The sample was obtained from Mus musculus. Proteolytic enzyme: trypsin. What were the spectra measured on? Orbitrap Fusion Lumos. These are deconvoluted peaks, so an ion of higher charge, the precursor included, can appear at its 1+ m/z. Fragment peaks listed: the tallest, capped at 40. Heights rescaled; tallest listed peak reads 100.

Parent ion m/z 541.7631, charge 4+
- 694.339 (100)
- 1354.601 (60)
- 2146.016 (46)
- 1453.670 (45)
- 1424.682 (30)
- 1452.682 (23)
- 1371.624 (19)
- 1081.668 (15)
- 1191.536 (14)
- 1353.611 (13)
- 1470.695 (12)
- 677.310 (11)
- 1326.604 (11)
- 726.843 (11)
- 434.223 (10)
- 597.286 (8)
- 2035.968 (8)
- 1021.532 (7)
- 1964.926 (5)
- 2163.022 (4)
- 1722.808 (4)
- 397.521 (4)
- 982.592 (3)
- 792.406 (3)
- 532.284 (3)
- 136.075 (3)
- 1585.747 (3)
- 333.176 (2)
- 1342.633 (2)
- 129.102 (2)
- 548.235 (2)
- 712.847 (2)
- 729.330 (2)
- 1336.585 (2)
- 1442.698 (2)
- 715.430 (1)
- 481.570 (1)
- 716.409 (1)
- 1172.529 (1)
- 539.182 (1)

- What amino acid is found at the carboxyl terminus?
  Lysine, i.e. K.

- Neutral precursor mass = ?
  The expression (m/z − 1.00728) × 4 evaluates to 2163.023 Da.

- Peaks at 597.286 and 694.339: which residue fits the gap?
  Delta = 97.053; match: proline (P) (residue mass 97.053).

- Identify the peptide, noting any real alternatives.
  QALEHKDRDDYVPYTGEK (very high, 99%)

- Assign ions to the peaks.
  y(3) at 333.176, y(4) at 434.223, y(5) at 597.286, y(6) at 694.339, y(11) at 1342.633, y(12) 2+ at 729.330, y(13) at 1585.747, y(14) at 1722.808, y(16) at 1964.926, y(17) at 2035.968, b(11) at 1371.624, b(12) at 1470.695, y(1)-H2O at 129.102, y(6)-NH3 at 677.310, b(10)-NH3 at 1191.536, b(11)-H2O at 1353.611, b(11)-NH3 at 1354.601, b(12)-H2O at 1452.682, b(12)-NH3 at 1453.670, b(12)-H2O 2+ at 726.843, a(12) at 1442.698, int. PYTGE at 548.235, Imm-Y at 136.075

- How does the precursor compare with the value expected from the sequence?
  The m/z calculates to 541.7631, so the error is 0.0 ppm.

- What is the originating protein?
  Tropomodulin-3 (Tmod3, Q9JHJ0), residues 76 to 93.

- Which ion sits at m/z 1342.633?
  The peak at m/z 1342.633 is the ion y(11), which here means the last 11 residues (RDDYVPYTGEK), charge 1+.

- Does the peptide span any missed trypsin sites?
  2; cleavage was missed after K6 and R8.